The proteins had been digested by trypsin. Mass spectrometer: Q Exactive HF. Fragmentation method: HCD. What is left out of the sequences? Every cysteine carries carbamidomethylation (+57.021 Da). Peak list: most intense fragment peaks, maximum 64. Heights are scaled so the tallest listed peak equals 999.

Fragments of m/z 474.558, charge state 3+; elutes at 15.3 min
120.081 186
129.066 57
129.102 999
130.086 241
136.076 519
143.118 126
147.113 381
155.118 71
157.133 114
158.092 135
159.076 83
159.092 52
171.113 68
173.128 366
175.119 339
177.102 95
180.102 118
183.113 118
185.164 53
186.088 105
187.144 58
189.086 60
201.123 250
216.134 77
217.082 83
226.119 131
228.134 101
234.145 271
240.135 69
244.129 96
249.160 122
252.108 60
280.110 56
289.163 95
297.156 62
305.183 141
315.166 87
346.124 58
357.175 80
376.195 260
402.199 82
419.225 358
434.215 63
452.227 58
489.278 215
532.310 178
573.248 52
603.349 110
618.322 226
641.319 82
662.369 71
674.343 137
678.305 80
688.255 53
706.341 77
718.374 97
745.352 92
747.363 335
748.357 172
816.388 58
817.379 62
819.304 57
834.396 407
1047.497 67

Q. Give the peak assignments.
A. y1 147.113; y2 234.145; y3 305.183; y4 419.225; y5 532.310; y6 603.349; y7 718.374; y10 1047.497; y1-H2O 129.102; y1-NH3 130.086; y2-H2O 216.134; y4-NH3 402.199; internal-DKA 315.166

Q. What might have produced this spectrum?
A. MDKAEEDAINASK
Posterior probability: 99%
Further peaks fit a co-eluting peptide: LSEELSGGR, 2+, precursor 474.24. Ions: y1 175.119; b2 201.123; y3 289.163; y4 376.195; y5 489.278; y6 618.322; y7 747.363; y8 834.396